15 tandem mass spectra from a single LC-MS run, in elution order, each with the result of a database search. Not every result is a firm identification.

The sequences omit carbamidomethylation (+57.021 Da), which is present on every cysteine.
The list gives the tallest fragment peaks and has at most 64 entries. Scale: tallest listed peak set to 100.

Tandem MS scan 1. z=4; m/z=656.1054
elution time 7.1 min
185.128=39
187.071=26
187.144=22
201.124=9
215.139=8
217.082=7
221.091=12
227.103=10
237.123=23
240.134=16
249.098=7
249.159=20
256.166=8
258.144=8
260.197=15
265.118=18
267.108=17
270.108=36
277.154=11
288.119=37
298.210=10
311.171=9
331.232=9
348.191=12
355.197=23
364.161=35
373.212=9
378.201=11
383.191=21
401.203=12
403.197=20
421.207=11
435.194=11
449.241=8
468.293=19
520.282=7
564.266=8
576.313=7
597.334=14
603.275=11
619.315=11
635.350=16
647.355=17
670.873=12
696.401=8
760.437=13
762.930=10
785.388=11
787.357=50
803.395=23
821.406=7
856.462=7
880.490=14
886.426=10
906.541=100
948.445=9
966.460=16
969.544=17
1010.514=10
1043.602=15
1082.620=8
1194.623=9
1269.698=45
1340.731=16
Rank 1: ADTIYGVTYIAIAPEHPLVEHAIK [0.99]
Mods: none
Protein match: Leucine--tRNA ligase (leuS, P56457)
Position in protein: 254-277
Observed mass: 2620.392 Da
Ions assigned: 185.128: internal-IA | 187.071: b2 | 187.144: internal-TI-CO | 201.124: internal-VT | 215.139: internal-TI | 217.082: internal-DT | 221.091: internal-YG | 227.103: internal-PE | 237.123: internal-TY-CO | 240.134: internal-GVT-H2O | 249.098: internal-EH-H2O | 249.159: internal-IY-CO | 256.166: internal-AIA | 258.144: internal-GVT | 260.197: y2 | 265.118: internal-TY | 267.108: internal-EH | 270.108: b3-H2O | 277.154: internal-IY | 288.119: b3 | 298.210: internal-IAI | 331.232: y3 | 348.191: internal-YIA | 364.161: internal-PEH | 373.212: a4 | 378.201: internal-TIY | 383.191: b4-H2O | 401.203: b4 | 421.207: internal-YGVT | 435.194: internal-APEH | 449.241: internal-TYIA | 468.293: y4 | 564.266: b5 | 576.313: internal-PLVEH | 597.334: y5 | 603.275: b6-H2O | 635.350: y11++ | 647.355: internal-PLVEHA | 670.873: y12++ | 696.401: y6 | 762.930: y14++ | 803.395: b8-H2O | 821.406: b8 | 906.541: y8 | 966.460: b9-H2O | 1043.602: y9 | 1269.698: y11 | 1340.731: y12

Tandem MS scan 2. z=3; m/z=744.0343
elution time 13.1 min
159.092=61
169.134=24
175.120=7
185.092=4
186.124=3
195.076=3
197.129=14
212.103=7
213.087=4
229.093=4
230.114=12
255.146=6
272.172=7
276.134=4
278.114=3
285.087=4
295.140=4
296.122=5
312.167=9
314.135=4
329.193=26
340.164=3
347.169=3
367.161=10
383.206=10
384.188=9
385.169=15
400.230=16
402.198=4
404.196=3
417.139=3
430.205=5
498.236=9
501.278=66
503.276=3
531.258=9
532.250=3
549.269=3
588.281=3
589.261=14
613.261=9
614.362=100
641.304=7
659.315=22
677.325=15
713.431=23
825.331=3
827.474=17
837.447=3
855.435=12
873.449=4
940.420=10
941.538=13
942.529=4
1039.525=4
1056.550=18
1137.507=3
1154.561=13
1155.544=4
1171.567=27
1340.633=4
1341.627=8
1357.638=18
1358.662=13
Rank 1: QTTAFGAPVWDDNNVITAGPR [0.99]
Mods: none
Protein match: Catalase (katA, P77872)
Position in protein: 8-28
Observed mass: 2229.081 Da
Ions assigned: 159.092: imm. W | 169.134: internal-PV-CO | 175.120: y1 | 197.129: internal-PV | 212.103: b2-H2O | 213.087: b2-NH3 | 229.093: internal-NN | 230.114: b2 | 255.146: y2-NH3 | 272.172: y2 | 276.134: internal-AFG | 312.167: y3-NH3 | 314.135: b3-NH3 | 329.193: y3 | 347.169: internal-AFGA | 383.206: y4-NH3 | 384.188: b4-H2O | 385.169: b4-NH3 | 400.230: y4 | 402.198: b4 | 417.139: internal-WDD | 498.236: internal-PVWD | 501.278: y5 | 531.258: b5-H2O | 549.269: b5 | 588.281: b6-H2O | 589.261: b6-NH3 | 613.261: internal-PVWDD | 614.362: y6 | 659.315: b7-H2O | 677.325: b7 | 713.431: y7 | 827.474: y8 | 855.435: b9-H2O | 873.449: b9 | 1039.525: y10-NH3 | 1056.550: y10 | 1171.567: y11 | 1340.633: y12-NH3 | 1357.638: y12 | 1358.662: y12 13C

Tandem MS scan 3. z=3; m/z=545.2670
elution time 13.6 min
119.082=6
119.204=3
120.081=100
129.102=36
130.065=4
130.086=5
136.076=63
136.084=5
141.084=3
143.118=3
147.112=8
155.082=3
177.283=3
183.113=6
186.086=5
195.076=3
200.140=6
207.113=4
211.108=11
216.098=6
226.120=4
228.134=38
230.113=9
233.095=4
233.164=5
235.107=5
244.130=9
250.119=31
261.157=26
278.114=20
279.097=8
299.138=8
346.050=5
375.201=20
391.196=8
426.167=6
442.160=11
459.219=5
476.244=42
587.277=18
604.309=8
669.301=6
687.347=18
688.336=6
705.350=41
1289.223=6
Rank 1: INYYDFLTQTNNK [0.99]
Mods: none
Protein match: Serine/threonine-protein kinase CtkA (ctkA, Q9ZKJ5)
Position in protein: 223-235
Observed mass: 1632.779 Da
Ions assigned: 120.081: imm. F | 129.102: y1-H2O | 130.086: y1-NH3 | 136.076: imm. Y | 147.112: y1 | 200.140: a2 | 211.108: b2-NH3 | 216.098: internal-TN | 228.134: b2 | 230.113: y4-NH3++ | 244.130: y2-NH3 | 250.119: internal-NY-CO | 261.157: y2 | 278.114: internal-NY | 279.097: internal-YD | 375.201: y3 | 391.196: b3 | 426.167: internal-YDF | 442.160: internal-YYD | 459.219: y4-NH3 | 476.244: y4 | 587.277: y5-NH3 | 604.309: y5 | 687.347: y6-H2O | 705.350: y6

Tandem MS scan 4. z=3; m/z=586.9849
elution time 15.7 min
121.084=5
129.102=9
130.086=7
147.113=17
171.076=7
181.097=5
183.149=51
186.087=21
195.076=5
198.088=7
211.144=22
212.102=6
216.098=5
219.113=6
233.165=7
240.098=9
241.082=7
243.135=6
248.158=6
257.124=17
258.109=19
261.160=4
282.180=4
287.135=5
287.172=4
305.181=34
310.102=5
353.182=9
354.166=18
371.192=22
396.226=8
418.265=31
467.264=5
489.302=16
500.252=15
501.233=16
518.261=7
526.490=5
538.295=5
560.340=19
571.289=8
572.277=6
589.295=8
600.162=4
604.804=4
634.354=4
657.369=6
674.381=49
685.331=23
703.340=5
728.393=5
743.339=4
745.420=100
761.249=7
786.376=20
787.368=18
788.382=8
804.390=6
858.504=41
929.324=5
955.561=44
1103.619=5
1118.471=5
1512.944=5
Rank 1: QELFANTPLANAALGTK [0.99]
Mods: none
Protein match: Non-peptidase homolog YmxG (ymxG, O25371)
Position in protein: 164-180
Observed mass: 1757.933 Da
Ions assigned: 129.102: y1-H2O | 130.086: y1-NH3 | 147.113: y1 | 183.149: internal-PL-CO | 186.087: internal-AN | 198.088: internal-NT-H2O | 211.144: internal-PL | 216.098: internal-NT | 219.113: internal-FA | 233.165: internal-LF-CO | 240.098: b2-H2O | 241.082: b2-NH3 | 243.135: internal-EL | 248.158: y2 | 257.124: internal-ANA | 258.109: b2 | 261.160: internal-LF | 282.180: internal-PLA | 287.135: internal-ANT | 287.172: y3-H2O | 305.181: y3 | 353.182: b3-H2O | 354.166: b3-NH3 | 371.192: b3 | 396.226: internal-PLAN | 418.265: y4 | 467.264: internal-PLANA | 489.302: y5 | 500.252: b4-H2O | 501.233: b4-NH3 | 518.261: b4 | 538.295: internal-PLANAA | 560.340: y6 | 571.289: b5-H2O | 572.277: b5-NH3 | 589.295: b5 | 674.381: y7 | 685.331: b6-H2O | 703.340: b6 | 728.393: y8-NH3 | 745.420: y8 | 786.376: b7-H2O | 787.368: b7-NH3 | 788.382: b7-NH3 13C | 804.390: b7 | 858.504: y9 | 955.561: y10

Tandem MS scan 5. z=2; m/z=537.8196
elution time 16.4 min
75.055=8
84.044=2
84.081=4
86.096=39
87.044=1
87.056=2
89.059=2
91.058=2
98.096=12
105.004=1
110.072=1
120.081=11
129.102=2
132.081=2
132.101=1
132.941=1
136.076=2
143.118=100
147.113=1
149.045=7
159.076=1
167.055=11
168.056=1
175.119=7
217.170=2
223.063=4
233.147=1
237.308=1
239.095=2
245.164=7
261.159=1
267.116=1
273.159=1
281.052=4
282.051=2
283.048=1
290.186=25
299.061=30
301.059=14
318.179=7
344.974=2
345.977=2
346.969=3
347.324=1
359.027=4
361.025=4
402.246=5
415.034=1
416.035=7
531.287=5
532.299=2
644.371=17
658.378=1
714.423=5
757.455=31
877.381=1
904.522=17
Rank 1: GFLTLTPGIR [0.85]
Mods: none
Protein match: Orotidine 5'-phosphate decarboxylase (pyrF, Q9ZN53)
Position in protein: 169-178
Observed mass: 1073.625 Da
Ions assigned: 86.096: imm. L/I | 120.081: imm. F | 175.119: y1 | 290.186: a3 | 318.179: b3 | 532.299: b5 | 757.455: y7

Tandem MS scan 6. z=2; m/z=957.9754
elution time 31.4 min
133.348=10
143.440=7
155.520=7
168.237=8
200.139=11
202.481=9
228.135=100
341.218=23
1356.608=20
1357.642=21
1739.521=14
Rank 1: INLAFGSSGSFDGLTSVDK [0.60]
Observed mass: 1913.936 Da
Ions assigned: 200.139: a2 | 228.135: b2 | 341.218: b3 | 1356.608: y14

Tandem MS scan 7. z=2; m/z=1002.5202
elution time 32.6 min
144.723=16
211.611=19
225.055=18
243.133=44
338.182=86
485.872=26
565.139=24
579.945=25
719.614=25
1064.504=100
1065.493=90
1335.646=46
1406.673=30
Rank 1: ELLELAGTLPSNEAIDYR [0.90]
Mods: none
Observed mass: 2003.026 Da
Ions assigned: 243.133: b2 | 338.182: y2 | 1064.504: y9 | 1065.493: y9 13C | 1335.646: y12 | 1406.673: y13

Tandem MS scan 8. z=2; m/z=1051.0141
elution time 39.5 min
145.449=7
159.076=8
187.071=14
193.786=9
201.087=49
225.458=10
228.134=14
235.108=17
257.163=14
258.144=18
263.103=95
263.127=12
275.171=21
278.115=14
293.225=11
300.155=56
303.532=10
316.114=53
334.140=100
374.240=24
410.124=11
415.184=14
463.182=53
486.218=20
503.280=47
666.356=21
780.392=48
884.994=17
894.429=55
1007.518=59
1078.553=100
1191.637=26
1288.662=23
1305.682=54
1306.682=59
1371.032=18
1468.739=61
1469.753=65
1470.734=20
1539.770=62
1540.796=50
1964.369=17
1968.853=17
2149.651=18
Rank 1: FDAEVAYNLALNNYEVQK [0.99]
Mods: none
Observed mass: 2100.014 Da
Ions assigned: 159.076: internal-DA-CO | 187.071: internal-DA | 201.087: internal-AE | 228.134: internal-NL | 235.108: a2 | 257.163: y2-H2O | 258.144: y2-NH3 | 263.103: b2 | 275.171: y2 | 278.115: internal-YN | 300.155: internal-AEV | 316.114: internal-DAE | 334.140: b3 | 374.240: y3 | 415.184: internal-DAEV | 463.182: b4 | 503.280: y4 | 780.392: y6 | 894.429: y7 | 1007.518: y8 | 1078.553: y9 | 1191.637: y10 | 1288.662: y11-NH3 | 1305.682: y11 | 1306.682: y11 13C | 1468.739: y12 | 1469.753: y12 13C | 1470.734: y12 13C2 | 1539.770: y13 | 1540.796: y13 13C

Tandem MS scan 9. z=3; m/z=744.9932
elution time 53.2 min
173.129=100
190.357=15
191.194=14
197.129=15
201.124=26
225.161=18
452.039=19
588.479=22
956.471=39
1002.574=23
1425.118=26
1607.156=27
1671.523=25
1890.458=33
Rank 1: SISDNADEEANMSFDAFLEK [0.60]
Observed mass: 2231.958 Da
Ions assigned: 173.129: a2 | 201.124: b2 | 956.471: y8

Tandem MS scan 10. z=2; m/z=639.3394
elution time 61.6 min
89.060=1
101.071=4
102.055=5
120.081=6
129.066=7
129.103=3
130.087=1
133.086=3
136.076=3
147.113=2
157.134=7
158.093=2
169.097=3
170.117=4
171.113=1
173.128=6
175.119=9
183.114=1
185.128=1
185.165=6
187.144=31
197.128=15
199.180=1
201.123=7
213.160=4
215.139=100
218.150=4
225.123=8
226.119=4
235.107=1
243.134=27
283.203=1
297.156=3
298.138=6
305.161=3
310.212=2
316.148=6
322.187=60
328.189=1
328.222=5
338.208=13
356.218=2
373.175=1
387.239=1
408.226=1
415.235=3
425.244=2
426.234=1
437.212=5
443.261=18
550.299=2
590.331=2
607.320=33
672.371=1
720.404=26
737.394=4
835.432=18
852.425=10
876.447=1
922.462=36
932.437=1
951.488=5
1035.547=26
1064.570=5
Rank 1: EILSDLGLDFR [0.99]
Mods: none
Protein match: Proline--tRNA ligase (proS, P56124)
Position in protein: 183-193
Observed mass: 1276.664 Da
Ions assigned: 102.055: a1 | 120.081: imm. F | 158.093: y1-NH3 | 171.113: internal-LG | 173.128: internal-LS-CO | 175.119: y1 | 183.114: internal-LS-H2O | 201.123: internal-LS | 215.139: a2 | 225.123: b2-H2O | 243.134: b2 | 298.138: internal-LSD-H2O | 305.161: y2-NH3 | 316.148: internal-LSD | 322.187: y2 | 328.222: a3 | 338.208: b3-H2O | 356.218: b3 | 373.175: internal-SDLG | 425.244: b4-H2O | 437.212: y3 | 550.299: y4 | 607.320: y5 | 720.404: y6 | 835.432: y7 | 922.462: y8 | 1035.547: y9

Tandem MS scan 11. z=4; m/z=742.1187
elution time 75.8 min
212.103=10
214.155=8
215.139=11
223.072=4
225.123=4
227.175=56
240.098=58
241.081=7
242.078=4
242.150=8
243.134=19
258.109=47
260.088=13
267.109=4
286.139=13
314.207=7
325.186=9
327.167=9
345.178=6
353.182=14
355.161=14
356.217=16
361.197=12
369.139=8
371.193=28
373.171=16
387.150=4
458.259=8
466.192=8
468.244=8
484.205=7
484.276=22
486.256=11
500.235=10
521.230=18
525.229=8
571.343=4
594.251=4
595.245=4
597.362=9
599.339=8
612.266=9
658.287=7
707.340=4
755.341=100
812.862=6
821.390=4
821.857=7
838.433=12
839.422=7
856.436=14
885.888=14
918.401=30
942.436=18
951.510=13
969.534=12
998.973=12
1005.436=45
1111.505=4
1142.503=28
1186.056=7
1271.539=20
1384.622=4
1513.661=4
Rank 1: IIEQLGDSLLLEQEIEHSYPHCWR [0.99]
Mods: only the fixed ones
Protein match: Isoleucine--tRNA ligase (ileS, P56456)
Position in protein: 380-403
Observed mass: 2964.446 Da
Ions assigned: 214.155: internal-QL-CO | 215.139: internal-IE-CO | 225.123: internal-IE-H2O | 227.175: b2 | 240.098: internal-EQ-H2O | 242.078: internal-GDS-H2O | 242.150: internal-QL | 243.134: internal-IE | 258.109: internal-EQ | 260.088: internal-GDS | 267.109: internal-EH | 286.139: internal-LGD | 314.207: internal-SLL | 353.182: internal-IEQ-H2O | 356.217: b3 | 361.197: y2 | 369.139: internal-EQE-H2O | 371.193: internal-IEQ | 373.171: internal-LGDS | 387.150: internal-EQE | 484.276: b4 | 500.235: internal-LEQE | 521.230: y3 | 597.362: b5 | 658.287: y4 | 755.341: y5 | 812.862: y12-NH3++ | 838.433: b8-H2O | 839.422: b8-NH3 | 856.436: b8 | 885.888: y13++ | 918.401: y6 | 942.436: y14++ | 951.510: b9-H2O | 969.534: b9 | 998.973: y15++ | 1005.436: y7 | 1142.503: y8 | 1271.539: y9 | 1384.622: y10 | 1513.661: y11

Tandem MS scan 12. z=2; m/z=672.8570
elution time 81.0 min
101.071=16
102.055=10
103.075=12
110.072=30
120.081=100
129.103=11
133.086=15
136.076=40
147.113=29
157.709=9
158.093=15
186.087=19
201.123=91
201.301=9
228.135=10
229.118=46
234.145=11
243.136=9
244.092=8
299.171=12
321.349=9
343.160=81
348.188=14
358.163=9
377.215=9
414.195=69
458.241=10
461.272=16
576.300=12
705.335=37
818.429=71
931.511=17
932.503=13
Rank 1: DLNAILEDLNSK [0.99]
Mods: none
Observed mass: 1343.699 Da
Ions assigned: 102.055: imm. E | 129.103: y1-H2O | 147.113: y1 | 158.093: internal-NA-CO | 186.087: internal-NA | 201.123: a2 | 228.135: internal-LN | 229.118: b2 | 234.145: y2 | 243.136: internal-LE | 299.171: internal-LNA | 343.160: b3 | 348.188: y3 | 358.163: internal-LED | 414.195: b4 | 461.272: y4 | 576.300: y5 | 705.335: y6 | 818.429: y7 | 931.511: y8 | 932.503: y8 13C

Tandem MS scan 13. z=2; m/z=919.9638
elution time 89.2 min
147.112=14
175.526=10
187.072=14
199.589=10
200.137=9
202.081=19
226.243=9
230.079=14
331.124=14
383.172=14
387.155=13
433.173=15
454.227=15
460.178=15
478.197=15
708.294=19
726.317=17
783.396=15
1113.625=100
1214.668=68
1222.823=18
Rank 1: SGGEFFTPQEVSELLAK [0.90]
Mods: none
Observed mass: 1837.913 Da
Ions assigned: 147.112: y1 | 187.072: internal-GE | 200.137: y2-H2O | 202.081: b3 | 331.124: b4 | 454.227: internal-PQEV | 460.178: b5-H2O | 478.197: b5 | 708.294: b7-H2O | 726.317: b7 | 1113.625: y10 | 1214.668: y11

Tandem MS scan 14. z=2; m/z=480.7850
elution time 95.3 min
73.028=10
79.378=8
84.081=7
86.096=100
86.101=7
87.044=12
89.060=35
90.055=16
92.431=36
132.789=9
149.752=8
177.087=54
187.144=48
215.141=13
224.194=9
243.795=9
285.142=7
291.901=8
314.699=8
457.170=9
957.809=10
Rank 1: TIIETILSA [0.90]
Mods: none
Protein match: UDP-N-acetylglucosamine--N-acetylmuramyl-(pentapeptide) pyrophosphoryl-undecaprenol N-acetylglucosamine transferase (murG, O25770)
Position in protein: 345-353
Observed mass: 959.555 Da
Ions assigned: 86.096: imm. L/I | 90.055: y1 | 177.087: y2 | 187.144: a2 | 215.141: b2

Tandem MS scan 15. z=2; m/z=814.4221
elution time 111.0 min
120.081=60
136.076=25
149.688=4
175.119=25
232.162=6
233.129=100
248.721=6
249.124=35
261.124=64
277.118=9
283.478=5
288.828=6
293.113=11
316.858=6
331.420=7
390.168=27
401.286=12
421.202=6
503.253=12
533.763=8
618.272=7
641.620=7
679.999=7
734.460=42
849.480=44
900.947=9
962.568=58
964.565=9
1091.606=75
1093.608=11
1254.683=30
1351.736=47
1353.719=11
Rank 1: FEPYELDSFVLLR [0.99]
Mods: none
Observed mass: 1626.830 Da
Ions assigned: 120.081: imm. F | 136.076: imm. Y | 175.119: y1 | 233.129: internal-PY-CO | 249.124: a2 | 261.124: internal-PY | 277.118: b2 | 293.113: internal-YE | 390.168: internal-EPY | 401.286: y3 | 503.253: internal-PYEL | 618.272: internal-PYELD | 734.460: y6 | 849.480: y7 | 962.568: y8 | 1091.606: y9 | 1254.683: y10 | 1351.736: y11

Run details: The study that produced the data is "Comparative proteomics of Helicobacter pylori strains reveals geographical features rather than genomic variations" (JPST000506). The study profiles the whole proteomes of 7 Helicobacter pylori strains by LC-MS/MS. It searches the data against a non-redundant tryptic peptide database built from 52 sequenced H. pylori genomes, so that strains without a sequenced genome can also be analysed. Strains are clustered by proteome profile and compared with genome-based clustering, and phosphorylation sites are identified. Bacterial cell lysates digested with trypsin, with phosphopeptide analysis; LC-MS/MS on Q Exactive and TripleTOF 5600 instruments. The proteins underwent trypsin digestion.